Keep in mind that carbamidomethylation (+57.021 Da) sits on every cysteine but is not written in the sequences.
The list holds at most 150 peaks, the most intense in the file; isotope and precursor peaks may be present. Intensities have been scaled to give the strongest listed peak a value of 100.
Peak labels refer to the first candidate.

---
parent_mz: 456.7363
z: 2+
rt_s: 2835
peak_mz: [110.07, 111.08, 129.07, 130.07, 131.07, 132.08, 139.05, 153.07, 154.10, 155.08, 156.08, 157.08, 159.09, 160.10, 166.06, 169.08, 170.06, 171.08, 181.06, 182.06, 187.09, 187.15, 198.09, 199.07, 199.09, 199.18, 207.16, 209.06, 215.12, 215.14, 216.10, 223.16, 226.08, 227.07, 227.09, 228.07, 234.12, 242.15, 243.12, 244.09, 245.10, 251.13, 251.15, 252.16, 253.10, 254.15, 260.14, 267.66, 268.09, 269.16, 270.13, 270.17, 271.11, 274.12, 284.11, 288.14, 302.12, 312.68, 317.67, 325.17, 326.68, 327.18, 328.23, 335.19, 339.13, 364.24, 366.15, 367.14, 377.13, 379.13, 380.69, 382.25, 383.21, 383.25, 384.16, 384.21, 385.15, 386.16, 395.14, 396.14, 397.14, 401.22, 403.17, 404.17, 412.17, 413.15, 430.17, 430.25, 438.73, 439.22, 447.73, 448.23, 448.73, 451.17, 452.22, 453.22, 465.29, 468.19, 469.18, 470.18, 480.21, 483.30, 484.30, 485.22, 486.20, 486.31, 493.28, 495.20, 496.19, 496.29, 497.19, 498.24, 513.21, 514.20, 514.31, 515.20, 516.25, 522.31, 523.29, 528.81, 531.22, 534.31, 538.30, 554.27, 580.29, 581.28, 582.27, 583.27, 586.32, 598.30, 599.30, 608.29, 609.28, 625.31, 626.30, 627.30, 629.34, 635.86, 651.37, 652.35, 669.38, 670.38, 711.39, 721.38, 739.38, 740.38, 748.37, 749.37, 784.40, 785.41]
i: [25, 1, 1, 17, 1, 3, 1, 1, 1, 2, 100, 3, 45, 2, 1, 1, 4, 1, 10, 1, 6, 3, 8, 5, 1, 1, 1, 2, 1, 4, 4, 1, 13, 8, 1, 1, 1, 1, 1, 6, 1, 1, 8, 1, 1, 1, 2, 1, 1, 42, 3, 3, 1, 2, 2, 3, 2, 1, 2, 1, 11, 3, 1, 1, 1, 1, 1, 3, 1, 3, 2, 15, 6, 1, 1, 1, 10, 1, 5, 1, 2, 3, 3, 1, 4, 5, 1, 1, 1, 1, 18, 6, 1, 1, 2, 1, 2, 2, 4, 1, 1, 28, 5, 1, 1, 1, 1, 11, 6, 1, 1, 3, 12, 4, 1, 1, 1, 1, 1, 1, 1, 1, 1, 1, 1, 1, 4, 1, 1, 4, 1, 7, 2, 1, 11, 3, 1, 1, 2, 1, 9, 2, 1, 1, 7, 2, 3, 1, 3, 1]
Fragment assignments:
156.08 y1
269.16 y2
382.25 y3
483.30 y4
242.15 y4²⁺
669.38 y5
335.19 y5²⁺
784.40 y6
244.09 b2
430.17 b3
531.22 b4
251.15 y2-H2O
364.24 y3-H2O
465.29 y4-H2O
651.37 y5-H2O
226.08 b2-H2O
227.07 b2-NH3
412.17 b3-H2O
413.15 b3-NH3
513.21 b4-H2O
626.30 b5-H2O
739.38 b6-H2O
216.10 a2
447.73 precursor-H2O²⁺
187.15 internal-TI-CO
215.14 internal-TI
260.14 internal-WT-CO
270.13 internal-WT-H2O
274.12 internal-DW-CO
288.14 internal-WT
302.12 internal-DW
328.23 internal-TIL
383.21 internal-WTI-H2O
385.15 internal-DWT-H2O
401.22 internal-WTI
403.17 internal-DWT
514.31 internal-WTIL
516.25 internal-DWTI
110.07 imm H
159.09 imm W
111.08 imm H M+1
157.08 y1 M+1
160.10 imm W M+1
227.09 b2-H2O M+1
228.07 b2-NH3 M+1
245.10 b2 M+1
252.16 y2-H2O M+1
270.17 y2 M+1
383.25 y3 M+1
384.21 internal-WTI-H2O M+1
386.16 internal-DWT-H2O M+1
404.17 internal-DWT M+1
448.23 precursor-H2O²⁺ M+1
448.73 precursor-H2O²⁺ M+2
484.30 y4 M+1
627.30 b5-H2O M+1
670.38 y5 M+1
740.38 b6-H2O M+1
785.41 y6 M+1
Peptide candidates:
  QDWTILH [99%]
Modifications: none
Monoisotopic mass: 911.4501 Da
Share of listed intensity explained: 70%
Cleavages seen: 6 of 6
Order not shown by the fragments: none

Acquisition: The sample under study is from Homo sapiens. Which fragmentation method? HCD.